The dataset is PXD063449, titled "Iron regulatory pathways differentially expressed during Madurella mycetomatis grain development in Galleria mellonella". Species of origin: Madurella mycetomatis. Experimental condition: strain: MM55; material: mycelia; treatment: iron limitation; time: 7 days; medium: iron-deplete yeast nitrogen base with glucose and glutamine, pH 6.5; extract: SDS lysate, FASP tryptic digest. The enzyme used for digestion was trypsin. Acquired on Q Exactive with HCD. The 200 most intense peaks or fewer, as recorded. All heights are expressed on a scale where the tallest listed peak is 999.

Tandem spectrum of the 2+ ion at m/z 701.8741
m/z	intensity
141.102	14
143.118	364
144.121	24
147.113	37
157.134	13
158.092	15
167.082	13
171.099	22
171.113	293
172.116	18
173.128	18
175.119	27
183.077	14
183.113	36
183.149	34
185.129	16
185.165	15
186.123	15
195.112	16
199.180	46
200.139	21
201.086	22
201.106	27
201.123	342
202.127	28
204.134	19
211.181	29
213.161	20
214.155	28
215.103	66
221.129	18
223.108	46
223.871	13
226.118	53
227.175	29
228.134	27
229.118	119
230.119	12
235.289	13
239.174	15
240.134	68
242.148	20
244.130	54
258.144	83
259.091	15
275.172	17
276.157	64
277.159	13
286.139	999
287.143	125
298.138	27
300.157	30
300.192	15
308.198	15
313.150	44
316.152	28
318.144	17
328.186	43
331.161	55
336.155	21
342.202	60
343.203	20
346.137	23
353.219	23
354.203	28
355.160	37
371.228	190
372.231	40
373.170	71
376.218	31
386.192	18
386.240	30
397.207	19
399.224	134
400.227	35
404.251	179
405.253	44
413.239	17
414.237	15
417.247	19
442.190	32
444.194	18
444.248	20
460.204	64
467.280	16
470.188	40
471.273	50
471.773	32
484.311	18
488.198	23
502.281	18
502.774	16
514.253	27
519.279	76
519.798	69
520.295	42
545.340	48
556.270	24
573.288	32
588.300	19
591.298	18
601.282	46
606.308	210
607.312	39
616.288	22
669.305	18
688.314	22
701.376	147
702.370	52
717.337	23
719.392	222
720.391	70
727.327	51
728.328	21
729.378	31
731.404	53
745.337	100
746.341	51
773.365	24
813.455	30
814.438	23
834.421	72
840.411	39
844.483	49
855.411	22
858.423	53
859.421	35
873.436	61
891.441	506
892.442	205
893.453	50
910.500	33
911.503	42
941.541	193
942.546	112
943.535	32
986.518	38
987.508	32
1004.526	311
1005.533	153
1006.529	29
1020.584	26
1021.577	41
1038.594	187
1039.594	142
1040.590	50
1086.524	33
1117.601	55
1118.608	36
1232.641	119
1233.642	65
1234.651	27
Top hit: AVDILGDISDKEK - very high, 99%
PTMs: none | Chemical formula: C60H103N15O23 | Error: -1.1 ppm | Bonds covered: 11 of 12 | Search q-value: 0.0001 | Organism: Madurella mycetomatis | Observed mass: 1401.734 Da | Order not fixed by the main ion series: A1-V2
Assignments:
* 143.118 = a_2+
* 144.121 = a_2+ iso1
* 147.113 = y_1+
* 171.113 = b_2+
* 172.116 = b_2+ iso1
* 173.128 = int(IS-CO)
* 183.113 = int(IS-H2O)
* 199.180 = int(IL-CO)
* 201.123 = int(IS)
* 202.127 = int(IS) iso1
* 215.103 = int(VD)
* 227.175 = int(IL)
* 229.118 = int(DI)
* 230.119 = int(DI) iso1
* 244.130 = int(DK)
* 258.144 = a_3+
* 276.157 = y_2+
* 277.159 = y_2+ iso1
* 286.139 = b_3+
* 287.143 = b_3+ iso1
* 298.138 = int(DIS-H2O)
* 313.150 = int(SDK-H2O)
* 316.152 = int(DIS)
* 328.186 = int(VDI)
* 331.161 = int(SDK)
* 342.202 = int(DIL)
* 343.203 = int(DIL) iso1
* 355.160 = int(DKE-H2O)
* 371.228 = a_4+
* 372.231 = a_4+ iso1
* 373.170 = int(DKE)
* 386.240 = y_3-H2O+
* 399.224 = b_4+
* 400.227 = b_4+ iso1
* 404.251 = y_3+
* 405.253 = y_3+ iso1
* 444.248 = int(ISDK)
* 460.204 = int(SDKE)
* 519.279 = y_4+
* 588.300 = y_5-H2O+
* 606.308 = y_5+
* 607.312 = y_5+ iso1
* 719.392 = y_6+
* 720.391 = y_6+ iso1
* 834.421 = y_7+
* 873.436 = y_8-H2O+
* 891.441 = y_8+
* 892.442 = y_8+ iso1
* 893.453 = y_8+ iso2
* 986.518 = y_9-H2O+
* 987.508 = y_9-NH3+
* 1004.526 = y_9+
* 1005.533 = y_9+ iso1
* 1006.529 = y_9+ iso2
* 1117.601 = y_10+
* 1118.608 = y_10+ iso1
* 1232.641 = y_11+
* 1233.642 = y_11+ iso1
* 1234.651 = y_11+ iso2